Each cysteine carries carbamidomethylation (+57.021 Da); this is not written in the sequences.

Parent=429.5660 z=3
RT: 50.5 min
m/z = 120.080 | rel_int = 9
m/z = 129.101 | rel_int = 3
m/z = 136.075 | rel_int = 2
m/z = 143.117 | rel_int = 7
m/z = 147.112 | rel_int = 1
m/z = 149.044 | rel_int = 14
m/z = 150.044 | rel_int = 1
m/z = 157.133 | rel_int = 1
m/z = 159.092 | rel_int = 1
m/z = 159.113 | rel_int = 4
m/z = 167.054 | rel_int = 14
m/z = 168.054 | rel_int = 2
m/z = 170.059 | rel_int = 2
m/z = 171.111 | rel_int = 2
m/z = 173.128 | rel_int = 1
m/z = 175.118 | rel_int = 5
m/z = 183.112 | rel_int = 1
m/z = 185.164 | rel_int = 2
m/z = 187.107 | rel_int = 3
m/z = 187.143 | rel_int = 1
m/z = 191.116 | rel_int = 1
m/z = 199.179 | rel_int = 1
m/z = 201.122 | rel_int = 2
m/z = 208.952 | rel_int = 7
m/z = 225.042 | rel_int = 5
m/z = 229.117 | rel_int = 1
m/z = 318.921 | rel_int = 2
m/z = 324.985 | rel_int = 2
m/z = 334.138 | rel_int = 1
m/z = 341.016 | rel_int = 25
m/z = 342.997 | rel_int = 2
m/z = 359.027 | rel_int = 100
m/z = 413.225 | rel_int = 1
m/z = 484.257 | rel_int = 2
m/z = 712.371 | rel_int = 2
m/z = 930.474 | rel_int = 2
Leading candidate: GLSVAFDLATHR (90%)
Mods: none
Bonds covered: 6 of 11
Residues the ladder does not order: G1-L2, S3-V4, A5-F6, D7-L8, T10-H11
Assigned peaks:
m/z 120.080: Imm-F
m/z 143.117: a2
m/z 175.118: y1
m/z 712.371: y6
m/z 930.474: y8
m/z 171.111: b2
m/z 484.257: y4
m/z 413.225: y3

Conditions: Recorded for this sample: material: tomb wall material. The peptides come from proteins digested with trypsin. The instrument in this experiment was Orbitrap Exploris 480.